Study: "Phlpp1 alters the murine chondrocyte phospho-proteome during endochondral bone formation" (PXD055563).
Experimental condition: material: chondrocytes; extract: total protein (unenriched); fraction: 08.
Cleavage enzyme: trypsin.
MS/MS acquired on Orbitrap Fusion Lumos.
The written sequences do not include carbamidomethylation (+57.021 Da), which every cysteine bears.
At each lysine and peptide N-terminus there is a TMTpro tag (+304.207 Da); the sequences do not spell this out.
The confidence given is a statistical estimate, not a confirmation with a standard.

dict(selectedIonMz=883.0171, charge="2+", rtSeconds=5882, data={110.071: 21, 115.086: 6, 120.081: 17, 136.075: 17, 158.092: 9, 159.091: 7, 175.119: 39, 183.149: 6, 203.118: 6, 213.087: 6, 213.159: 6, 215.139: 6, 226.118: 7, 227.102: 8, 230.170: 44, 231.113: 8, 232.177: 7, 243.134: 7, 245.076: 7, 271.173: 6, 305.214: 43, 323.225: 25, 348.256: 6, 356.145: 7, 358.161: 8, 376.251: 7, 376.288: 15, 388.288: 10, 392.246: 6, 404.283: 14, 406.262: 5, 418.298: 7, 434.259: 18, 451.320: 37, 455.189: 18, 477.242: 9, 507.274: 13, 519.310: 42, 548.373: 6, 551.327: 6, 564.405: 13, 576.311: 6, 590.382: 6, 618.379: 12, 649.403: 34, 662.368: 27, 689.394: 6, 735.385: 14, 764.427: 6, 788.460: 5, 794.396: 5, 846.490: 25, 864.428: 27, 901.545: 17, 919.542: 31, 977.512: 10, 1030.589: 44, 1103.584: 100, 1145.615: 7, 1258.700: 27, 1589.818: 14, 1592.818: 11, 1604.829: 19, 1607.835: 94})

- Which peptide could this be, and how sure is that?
  VDVLDPEELK
How sure: 0.99

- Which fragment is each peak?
  * 305.214 = intact tag
* 376.288 = a1
* 404.283 = b1
* 451.320 = y1
* 519.310 = b2
* 564.405 = y2
* 590.382 = a3
* 618.379 = b3
* 846.490 = b5
* 919.542 = y5
Probably co-isolated: SDIDEIVLVGGSTR (2+, m/z 882.99): y1 175.119, y5 477.242, b2 507.274, y6 576.311, y7 689.394, b4 735.385, y8 788.460, b5 864.428, y9 901.545, b6 977.512, y10 1030.589, y11 1145.615, y12 1258.700